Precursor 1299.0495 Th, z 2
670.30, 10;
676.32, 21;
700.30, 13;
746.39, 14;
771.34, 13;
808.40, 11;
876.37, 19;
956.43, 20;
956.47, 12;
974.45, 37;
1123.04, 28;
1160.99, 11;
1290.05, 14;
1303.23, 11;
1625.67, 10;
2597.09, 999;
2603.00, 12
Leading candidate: ASSDLDQASVSPSEEDSESPSESEK
Estimated probability: 60%
Observed mass: 2596.084 Da
Ions assigned:
m/z 676.32: y6
m/z 974.45: b10
m/z 956.43: b10-H2O
m/z 1290.05: p-H2O 2+
m/z 2597.09: p

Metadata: The sample was obtained from Mus musculus. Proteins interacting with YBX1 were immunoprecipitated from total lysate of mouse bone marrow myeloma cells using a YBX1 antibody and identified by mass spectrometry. Digestion enzyme: trypsin. Which instrument and fragmentation? Q Exactive HF and CID.